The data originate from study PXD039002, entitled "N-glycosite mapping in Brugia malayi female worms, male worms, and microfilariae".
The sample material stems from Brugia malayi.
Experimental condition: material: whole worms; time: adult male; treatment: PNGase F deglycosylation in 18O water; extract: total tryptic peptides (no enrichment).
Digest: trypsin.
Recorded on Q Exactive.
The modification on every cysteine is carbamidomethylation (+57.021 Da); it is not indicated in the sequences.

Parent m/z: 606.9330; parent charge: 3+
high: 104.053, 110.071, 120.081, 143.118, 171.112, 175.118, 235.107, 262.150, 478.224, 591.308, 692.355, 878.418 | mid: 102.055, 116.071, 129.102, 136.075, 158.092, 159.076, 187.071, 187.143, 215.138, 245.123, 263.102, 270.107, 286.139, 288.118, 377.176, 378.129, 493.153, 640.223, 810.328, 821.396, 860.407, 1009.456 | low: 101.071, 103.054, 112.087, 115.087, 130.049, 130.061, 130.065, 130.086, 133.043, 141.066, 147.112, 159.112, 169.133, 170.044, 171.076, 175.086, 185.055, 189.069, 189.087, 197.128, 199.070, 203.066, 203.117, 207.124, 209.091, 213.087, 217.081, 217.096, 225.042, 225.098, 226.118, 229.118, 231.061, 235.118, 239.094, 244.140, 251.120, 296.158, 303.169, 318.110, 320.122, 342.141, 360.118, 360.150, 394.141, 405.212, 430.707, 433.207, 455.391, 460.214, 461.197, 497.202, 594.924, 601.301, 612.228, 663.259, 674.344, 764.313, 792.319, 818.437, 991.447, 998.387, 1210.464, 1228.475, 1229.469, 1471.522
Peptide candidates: {"GLDFDDFMGETITDSR": "99%"}
Mods: none; Theoretical neutral mass: 1817.7778 Da; Precursor mass error: -0.3 ppm; Share of listed intensity explained: 82%; Bonds covered: 13 of 15; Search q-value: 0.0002
Fragment ions: 102.055 -> immonium E, 104.053 -> immonium M, 112.087 -> immonium R-NH3, 120.081 -> immonium F, 143.118 -> a2, 158.092 -> y1-NH3, 159.076 -> int(GE-CO), 171.112 -> b2, 175.118 -> y1, 185.055 -> int(DS-H2O), 187.071 -> int(GE), 187.143 -> int(TI-CO), 189.069 -> int(MG), 189.087 -> int(TD-CO), 197.128 -> int(TI-H2O), 199.070 -> int(TD-H2O), 203.066 -> int(DS), 215.138 -> int(TI), 217.081 -> int(TD), 229.118 -> int(LD), 231.061 -> int(DD), 235.107 -> int(DF-CO), 244.140 -> y2-H2O, 245.123 -> y2-NH3, 262.150 -> y2, 263.102 -> int(DF), 270.107 -> int(GET-H2O), 286.139 -> b3, 288.118 -> int(GET), 296.158 -> y5 2+, 318.110 -> int(MGE), 360.150 -> y3-NH3, 377.176 -> y3, 378.129 -> int(DFD), 394.141 -> int(DFM), 405.212 -> a4, 430.707 -> y8-H2O 2+, 433.207 -> b4, 460.214 -> y4-H2O, 461.197 -> y4-NH3, 478.224 -> y4, 493.153 -> int(DFDD), 591.308 -> y5, 663.259 -> b6, 674.344 -> y6-H2O, 692.355 -> y6, 792.319 -> b7-H2O, 810.328 -> b7, 821.396 -> y7, 860.407 -> y8-H2O, 878.418 -> y8, 991.447 -> y9-H2O, 998.387 -> b9, 1009.456 -> y9, 1210.464 -> b11-H2O, 1228.475 -> b11, 1229.469 -> b11 M+1